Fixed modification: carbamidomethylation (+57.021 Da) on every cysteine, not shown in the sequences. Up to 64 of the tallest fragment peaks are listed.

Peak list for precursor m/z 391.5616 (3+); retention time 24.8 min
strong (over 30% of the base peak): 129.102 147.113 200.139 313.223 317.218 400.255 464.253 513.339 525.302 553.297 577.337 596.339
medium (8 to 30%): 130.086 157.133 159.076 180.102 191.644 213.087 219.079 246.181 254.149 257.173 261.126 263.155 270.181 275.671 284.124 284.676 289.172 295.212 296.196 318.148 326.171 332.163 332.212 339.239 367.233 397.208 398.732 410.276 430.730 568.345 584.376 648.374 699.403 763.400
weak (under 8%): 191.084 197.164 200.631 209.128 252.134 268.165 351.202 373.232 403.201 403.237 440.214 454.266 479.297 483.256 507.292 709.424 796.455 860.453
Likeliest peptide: AKLPN(deam)AIM(ox)AVK, probability 99%
Modifications: deamidation on N5 and oxidation on M8; Monoisotopic mass: 1171.6635 Da; Mass error: -0.4 ppm; Intensity explained: 83%; Observed mass: 1171.663 Da
Explained peaks: y_1-H2O 129.102, y_1-NH3 130.086, y_1 147.113, internal M(ox)A-CO 191.084, b_2 200.139, internal PN(deam) 213.087, internal M(ox)A 219.079, y_2 246.181, b_5-H2O²⁺ 254.149, y_5-CH4SO²⁺ 257.173, internal IM(ox) 261.126, b_5²⁺ 263.155, internal PN(deam)A 284.124, y_5²⁺ 289.172, b_3-H2O 295.212, b_3-NH3 296.196, b_3 313.223, y_3 317.218, internal M(ox)AV 318.148, internal LPN(deam) 326.171, internal AIM(ox) 332.163, internal KLP 339.239, internal LPN(deam)A 397.208, y_8-CH4SO²⁺ 398.732, y_4-CH4SO 400.255, internal AIM(ox)A 403.201, b_4 410.276, y_8²⁺ 430.730, internal KLPN(deam) 454.266, y_4 464.253, b_5-H2O 507.292, y_5-CH4SO 513.339, b_5 525.302, a_6 568.345, y_5 577.337, y_6-CH4SO 584.376, b_6 596.339, y_6 648.374, y_7-CH4SO 699.403, b_7 709.424, y_7 763.400, y_8-CH4SO 796.455, y_8 860.453

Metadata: The specimen is from Arabidopsis thaliana. Enzyme used for proteolysis: trypsin. Instrument: Orbitrap Fusion Lumos; fragmentation: HCD.